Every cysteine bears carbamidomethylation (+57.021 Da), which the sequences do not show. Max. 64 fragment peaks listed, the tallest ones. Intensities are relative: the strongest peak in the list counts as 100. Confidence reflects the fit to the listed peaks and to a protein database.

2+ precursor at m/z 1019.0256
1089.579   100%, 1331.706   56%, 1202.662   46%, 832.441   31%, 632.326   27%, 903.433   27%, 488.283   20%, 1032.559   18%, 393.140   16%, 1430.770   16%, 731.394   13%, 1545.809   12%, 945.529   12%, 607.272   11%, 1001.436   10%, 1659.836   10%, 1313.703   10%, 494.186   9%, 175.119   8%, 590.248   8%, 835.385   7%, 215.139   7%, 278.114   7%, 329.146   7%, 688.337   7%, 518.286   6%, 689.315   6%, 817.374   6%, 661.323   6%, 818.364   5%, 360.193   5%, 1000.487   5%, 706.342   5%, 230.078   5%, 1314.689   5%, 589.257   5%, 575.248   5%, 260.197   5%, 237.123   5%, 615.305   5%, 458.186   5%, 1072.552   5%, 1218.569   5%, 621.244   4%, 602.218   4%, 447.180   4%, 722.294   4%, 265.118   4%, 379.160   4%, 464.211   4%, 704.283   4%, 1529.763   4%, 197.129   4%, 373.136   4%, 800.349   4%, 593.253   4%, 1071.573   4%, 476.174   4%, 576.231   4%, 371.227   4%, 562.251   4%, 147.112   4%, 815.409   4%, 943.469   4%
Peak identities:
mz,ion
147.112,y1
260.197,y2
518.286,y4
632.326,y5
731.394,y6
832.441,y7
945.529,y8
1032.559,y9
1089.579,y10
1202.662,y11
1331.706,y12
1430.770,y13
1545.809,y14
1659.836,y15
215.139,b2
607.272,b5
706.342,b6
835.385,b7
371.227,y3-H2O
615.305,y5-NH3
815.409,y7-NH3
1071.573,y10-H2O
1072.552,y10-NH3
1313.703,y12-H2O
1314.689,y12-NH3
197.129,b2-H2O
360.193,b3-H2O
589.257,b5-H2O
590.248,b5-NH3
688.337,b6-H2O
689.315,b6-NH3
817.374,b7-H2O
818.364,b7-NH3
230.078,int. ND
237.123,int. TY-CO
265.118,int. TY
278.114,int. YN
329.146,int. NDV
373.136,int. NEE
379.160,int. TYN
393.140,int. YND
458.186,int. NDVE
494.186,int. TYND
Assignment: LTYNDVEIGSITVNEELK
Reliability: 99%
Molecular formula: C89H145N21O33; Theoretical neutral mass: 2036.0314 Da; Error: +2.6 ppm; Explained intensity: 79%; Bonds covered: 15 of 17; Source protein: Putative lipoprotein (PBR_1964, D8DWD4); Residues: 416-433; Taxon: Segatella baroniae

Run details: The origin of the sample is Segatella baroniae B14. The sample: strain: B14; material: cells; medium: M2-B. Peptides were generated by digestion with trypsin. How were the spectra acquired? On Q Exactive HF, using HCD.